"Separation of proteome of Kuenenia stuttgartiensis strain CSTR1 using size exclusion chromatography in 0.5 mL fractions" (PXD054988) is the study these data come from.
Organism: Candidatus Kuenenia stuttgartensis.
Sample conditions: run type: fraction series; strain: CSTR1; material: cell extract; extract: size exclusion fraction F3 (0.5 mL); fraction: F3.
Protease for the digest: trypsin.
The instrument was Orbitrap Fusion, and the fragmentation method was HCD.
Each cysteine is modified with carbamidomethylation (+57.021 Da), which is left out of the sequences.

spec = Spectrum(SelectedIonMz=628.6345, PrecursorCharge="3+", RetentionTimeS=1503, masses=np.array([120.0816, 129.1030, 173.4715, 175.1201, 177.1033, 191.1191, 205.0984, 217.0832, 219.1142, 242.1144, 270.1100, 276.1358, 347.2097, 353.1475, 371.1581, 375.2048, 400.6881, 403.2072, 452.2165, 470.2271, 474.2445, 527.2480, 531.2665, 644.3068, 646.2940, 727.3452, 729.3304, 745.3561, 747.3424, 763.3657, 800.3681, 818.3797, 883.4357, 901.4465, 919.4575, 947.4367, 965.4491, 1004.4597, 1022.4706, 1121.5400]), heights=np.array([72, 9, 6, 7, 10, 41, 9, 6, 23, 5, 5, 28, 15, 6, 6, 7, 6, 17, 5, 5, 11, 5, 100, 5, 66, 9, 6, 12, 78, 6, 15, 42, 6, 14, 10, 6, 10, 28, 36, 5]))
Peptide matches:
1) AFGVEGTTVGFATDGANNR | high, 99%
Elemental formula: C80H122N24O29 | Theoretical neutral mass: 1882.8810 Da | Measured neutral mass: 1882.882 Da
Interpreted peaks:
  175.12 y1 +R
  403.21 y3 +NN
  474.24 y4 +A
  531.27 y5 +G
  646.29 y6 +D
  747.34 y7 +T
  818.38 y8 +A
  965.45 y9 +F
  1022.47 y10 +G
  1121.54 y11 +V
  219.11 b2 +AF
  276.14 b3 +G
  375.20 b4 +V
  763.37 b8
  919.46 b10 +VG
  729.33 y7-H2O
  800.37 y8-H2O
  400.69 y8-H2O²⁺
  947.44 y9-H2O
  1004.46 y10-H2O
  644.31 b7-H2O
  745.36 b8-H2O
  901.45 b10-H2O
  191.12 a2
  347.21 a4
  177.10 int FG-CO
  205.10 int FG
  217.08 int TD
  120.08 F immonium